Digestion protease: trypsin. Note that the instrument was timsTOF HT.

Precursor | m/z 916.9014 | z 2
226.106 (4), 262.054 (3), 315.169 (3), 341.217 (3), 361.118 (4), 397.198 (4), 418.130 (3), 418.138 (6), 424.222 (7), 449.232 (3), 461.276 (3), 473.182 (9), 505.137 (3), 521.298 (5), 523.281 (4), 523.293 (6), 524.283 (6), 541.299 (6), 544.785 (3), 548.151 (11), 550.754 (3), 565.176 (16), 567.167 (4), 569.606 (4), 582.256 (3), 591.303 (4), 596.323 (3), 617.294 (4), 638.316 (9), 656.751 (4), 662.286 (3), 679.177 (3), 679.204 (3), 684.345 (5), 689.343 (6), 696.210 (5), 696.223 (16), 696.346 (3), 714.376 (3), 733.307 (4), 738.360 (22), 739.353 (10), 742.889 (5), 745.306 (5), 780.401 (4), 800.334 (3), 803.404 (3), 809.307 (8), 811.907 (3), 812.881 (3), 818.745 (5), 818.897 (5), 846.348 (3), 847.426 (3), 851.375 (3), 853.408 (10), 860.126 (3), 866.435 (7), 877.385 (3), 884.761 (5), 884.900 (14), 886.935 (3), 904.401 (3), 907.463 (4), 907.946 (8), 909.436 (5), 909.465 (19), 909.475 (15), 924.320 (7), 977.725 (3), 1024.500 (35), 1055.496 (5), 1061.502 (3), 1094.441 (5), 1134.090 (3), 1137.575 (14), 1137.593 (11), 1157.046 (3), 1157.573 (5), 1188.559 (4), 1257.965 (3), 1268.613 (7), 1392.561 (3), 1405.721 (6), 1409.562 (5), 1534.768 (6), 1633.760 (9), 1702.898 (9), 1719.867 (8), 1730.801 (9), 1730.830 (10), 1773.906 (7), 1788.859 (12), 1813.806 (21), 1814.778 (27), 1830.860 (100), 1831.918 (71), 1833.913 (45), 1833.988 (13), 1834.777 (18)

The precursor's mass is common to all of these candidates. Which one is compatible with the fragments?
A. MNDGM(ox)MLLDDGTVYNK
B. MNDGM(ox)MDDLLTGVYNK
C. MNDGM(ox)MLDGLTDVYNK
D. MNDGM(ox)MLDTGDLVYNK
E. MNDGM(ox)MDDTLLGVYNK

C
Looking at matched b and y ions, we get 12 for A, 10 for B, 17 for C, 14 for D and 10 for E.

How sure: very strong, 99%
Peak assignments:
424.222  y3
523.293  y4
638.316  y5
739.353  y6
909.465  y8
1024.500  y9
1137.575  y10
1268.613  y11
851.375  y15^2+
361.118  b3
418.138  b4
565.176  b5
696.210  b6
809.307  b7
924.320  b8
1094.441  b10
1409.562  b13
548.151  b5-NH3
679.177  b6-NH3
1392.561  b13-NH3
884.900  p-CH4SO^2+